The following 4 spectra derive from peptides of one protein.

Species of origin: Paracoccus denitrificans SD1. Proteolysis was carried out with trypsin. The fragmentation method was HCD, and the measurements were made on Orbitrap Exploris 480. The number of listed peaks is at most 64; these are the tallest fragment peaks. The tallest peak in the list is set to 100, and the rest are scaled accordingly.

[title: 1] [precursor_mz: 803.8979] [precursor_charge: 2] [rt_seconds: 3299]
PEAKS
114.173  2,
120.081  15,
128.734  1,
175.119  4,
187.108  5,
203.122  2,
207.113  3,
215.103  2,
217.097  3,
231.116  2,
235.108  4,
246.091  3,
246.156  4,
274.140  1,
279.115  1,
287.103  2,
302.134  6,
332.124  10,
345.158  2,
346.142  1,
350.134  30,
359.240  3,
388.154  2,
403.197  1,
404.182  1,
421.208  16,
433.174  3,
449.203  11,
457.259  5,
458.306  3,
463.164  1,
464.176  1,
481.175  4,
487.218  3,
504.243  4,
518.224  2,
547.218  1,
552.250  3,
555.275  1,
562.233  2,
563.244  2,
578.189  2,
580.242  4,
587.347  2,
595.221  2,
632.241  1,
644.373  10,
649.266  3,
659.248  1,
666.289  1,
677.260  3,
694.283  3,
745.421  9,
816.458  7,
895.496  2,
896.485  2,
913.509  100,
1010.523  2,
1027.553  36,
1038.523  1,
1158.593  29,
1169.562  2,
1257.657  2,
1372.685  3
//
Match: FSDVMNPATGEVIAR
Certainty: firm, 99%
Fragment assignments: 120.081 immonium F, 175.119 y1+, 187.108 internal DV-CO, 203.122 internal VM-CO, 207.113 a2+, 215.103 internal DV, 217.097 b2-H2O+, 231.116 internal VM, 235.108 b2+, 246.091 internal MN, 246.156 y2+, 302.134 internal SDV, 332.124 b3-H2O+, 345.158 internal VMN, 346.142 internal DVM, 350.134 b3+, 359.240 y3+, 421.208 a4+, 433.174 internal SDVM, 449.203 b4+, 457.259 y9++, 458.306 y4+, 552.250 a5+, 555.275 internal PATGEV, 562.233 b5-H2O+, 580.242 b5+, 587.347 y5+, 644.373 y6+, 666.289 a6+, 677.260 b6-NH3+, 694.283 b6+, 745.421 y7+, 816.458 y8+, 895.496 y9-H2O+, 896.485 y9-NH3+, 913.509 y9+, 1010.523 y10-NH3+, 1027.553 y10+, 1158.593 y11+, 1257.657 y12+, 1372.685 y13+

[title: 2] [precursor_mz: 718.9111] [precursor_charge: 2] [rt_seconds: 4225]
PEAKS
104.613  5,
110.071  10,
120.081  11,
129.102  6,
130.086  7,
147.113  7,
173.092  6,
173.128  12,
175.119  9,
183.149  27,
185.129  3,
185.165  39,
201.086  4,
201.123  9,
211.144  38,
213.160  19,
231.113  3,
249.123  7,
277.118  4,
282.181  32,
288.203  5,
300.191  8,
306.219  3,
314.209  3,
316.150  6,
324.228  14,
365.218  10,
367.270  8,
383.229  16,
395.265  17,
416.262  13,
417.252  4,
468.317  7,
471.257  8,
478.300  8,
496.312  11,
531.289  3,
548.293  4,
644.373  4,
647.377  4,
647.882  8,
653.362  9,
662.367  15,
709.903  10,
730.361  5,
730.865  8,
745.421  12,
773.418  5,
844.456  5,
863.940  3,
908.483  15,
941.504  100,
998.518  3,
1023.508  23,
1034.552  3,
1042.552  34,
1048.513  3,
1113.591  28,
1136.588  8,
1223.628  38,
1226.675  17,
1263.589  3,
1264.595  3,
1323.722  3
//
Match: LPLATPAELDAAVR
Certainty: firm, 99%
Fragment assignments: 173.092 internal AT, 175.119 y1+, 183.149 a2+, 185.129 internal LA, 201.086 internal AE, 211.144 b2+, 282.181 internal PLA, 306.219 b3-H2O+, 324.228 b3+, 367.270 a4+, 383.229 internal PLAT, 395.265 b4+, 416.262 y4+, 468.317 a5+, 471.257 y9++, 478.300 b5-H2O+, 496.312 b5+, 531.289 y5+, 548.293 y11-H2O++, 644.373 y6+, 653.362 y13-H2O++, 662.367 y13++, 709.903 parent-H2O++, 773.418 y7+, 844.456 y8+, 941.504 y9+, 1042.552 y10+, 1113.591 y11+, 1226.675 y12+, 1323.722 y13+

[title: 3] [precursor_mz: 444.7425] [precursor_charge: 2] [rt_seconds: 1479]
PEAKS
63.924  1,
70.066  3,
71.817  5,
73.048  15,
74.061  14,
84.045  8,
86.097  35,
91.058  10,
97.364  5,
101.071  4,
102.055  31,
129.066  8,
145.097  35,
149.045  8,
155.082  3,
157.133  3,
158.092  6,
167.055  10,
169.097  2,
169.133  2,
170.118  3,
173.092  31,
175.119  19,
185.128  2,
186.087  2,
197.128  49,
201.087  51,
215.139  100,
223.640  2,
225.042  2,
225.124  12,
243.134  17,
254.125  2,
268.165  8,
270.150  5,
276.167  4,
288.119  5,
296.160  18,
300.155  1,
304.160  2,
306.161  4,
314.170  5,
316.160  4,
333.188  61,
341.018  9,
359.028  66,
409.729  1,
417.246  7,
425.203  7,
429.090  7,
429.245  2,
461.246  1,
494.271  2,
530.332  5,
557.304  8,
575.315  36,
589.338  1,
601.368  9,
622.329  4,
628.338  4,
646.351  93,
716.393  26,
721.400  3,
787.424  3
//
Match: TADALIER
Certainty: firm, 98%
Fragment assignments: 74.061 a1+, 84.045 immonium E-H2O, 86.097 immonium L/I, 102.055 immonium E, 145.097 a2+, 155.082 b2-H2O+, 158.092 y1-NH3+, 173.092 b2+, 175.119 y1+, 288.119 b3+, 300.155 internal DAL, 304.160 y2+, 417.246 y3+, 530.332 y4+, 601.368 y5+, 716.393 y6+, 787.424 y7+
Probable co-eluting peptide: EIAELGTR/2 at m/z 444.74, with 243.134 b2+, 276.167 y2+, 314.170 b3+, 333.188 y3+, 575.315 y5+, 646.351 y6+

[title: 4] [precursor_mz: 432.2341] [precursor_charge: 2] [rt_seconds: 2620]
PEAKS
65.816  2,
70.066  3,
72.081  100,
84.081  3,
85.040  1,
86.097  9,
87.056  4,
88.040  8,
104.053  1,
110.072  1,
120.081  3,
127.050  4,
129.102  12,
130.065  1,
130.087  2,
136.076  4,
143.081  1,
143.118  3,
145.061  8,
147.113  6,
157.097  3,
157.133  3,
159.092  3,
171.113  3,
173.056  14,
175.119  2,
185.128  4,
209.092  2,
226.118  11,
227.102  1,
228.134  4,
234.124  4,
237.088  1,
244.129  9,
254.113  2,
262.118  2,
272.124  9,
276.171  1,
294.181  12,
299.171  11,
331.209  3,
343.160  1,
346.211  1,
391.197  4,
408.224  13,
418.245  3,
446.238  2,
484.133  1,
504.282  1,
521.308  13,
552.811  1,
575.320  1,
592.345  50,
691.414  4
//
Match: DGVALNFK
Certainty: firm, 99%
Fragment assignments: 72.081 immonium V, 84.081 immonium K-NH3, 86.097 immonium L/I, 87.056 immonium N, 88.040 a1+, 120.081 immonium F, 129.102 y1-H2O+, 130.087 y1-NH3+, 143.118 internal VA-CO, 145.061 a2+, 147.113 y1+, 157.097 internal GV, 157.133 internal AL-CO, 171.113 internal VA, 173.056 b2+, 185.128 internal AL, 228.134 internal LN, 234.124 internal NF-CO, 244.129 a3+, 254.113 b3-H2O+, 262.118 internal NF, 272.124 b3+, 276.171 y2-H2O+, 294.181 y2+, 299.171 internal ALN, 343.160 b4+, 346.211 y6++, 391.197 y3-NH3+, 408.224 y3+, 446.238 internal ALNF, 504.282 y4-NH3+, 521.308 y4+, 575.320 y5-NH3+, 592.345 y5+, 691.414 y6+

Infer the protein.
methylmalonate-semialdehyde dehydrogenase (CoA acylating) (Pden_4479, A1BAJ9).

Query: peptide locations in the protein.
FSDVMNPATGEVIAR (20-34), LPLATPAELDAAVR (35-48), TADALIER (294-301), DGVALNFK (489-496).

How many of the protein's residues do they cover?
The coverage comes to 45 of 499 residues, or 9%.